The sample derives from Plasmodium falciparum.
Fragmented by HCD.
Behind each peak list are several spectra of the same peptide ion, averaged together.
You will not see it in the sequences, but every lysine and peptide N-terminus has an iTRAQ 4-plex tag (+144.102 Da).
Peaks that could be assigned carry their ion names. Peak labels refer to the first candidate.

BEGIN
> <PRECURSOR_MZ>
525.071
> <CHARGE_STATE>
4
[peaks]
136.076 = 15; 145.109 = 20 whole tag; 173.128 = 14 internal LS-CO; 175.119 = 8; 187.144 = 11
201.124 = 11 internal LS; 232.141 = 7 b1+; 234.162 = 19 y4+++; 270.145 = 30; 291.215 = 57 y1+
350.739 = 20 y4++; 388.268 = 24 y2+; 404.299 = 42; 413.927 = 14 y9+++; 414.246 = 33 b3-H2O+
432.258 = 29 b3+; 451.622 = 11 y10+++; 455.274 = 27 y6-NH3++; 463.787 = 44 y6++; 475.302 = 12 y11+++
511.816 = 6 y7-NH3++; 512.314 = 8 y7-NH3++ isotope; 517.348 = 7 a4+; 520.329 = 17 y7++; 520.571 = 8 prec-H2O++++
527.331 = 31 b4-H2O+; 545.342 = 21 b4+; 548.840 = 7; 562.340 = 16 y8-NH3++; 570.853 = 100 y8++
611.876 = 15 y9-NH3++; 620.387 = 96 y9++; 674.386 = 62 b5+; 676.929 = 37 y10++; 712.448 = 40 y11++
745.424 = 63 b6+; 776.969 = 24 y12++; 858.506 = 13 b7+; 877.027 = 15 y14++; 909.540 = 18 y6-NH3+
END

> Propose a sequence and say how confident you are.
SLSIEALVTIPERRPK (99%)

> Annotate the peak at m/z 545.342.
You are looking at b4+ at m/z 545.342, which corresponds to the first 4 residues (SLSI), charge 1+.

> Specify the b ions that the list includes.
b1, b3, b4, b5, b6 and b7.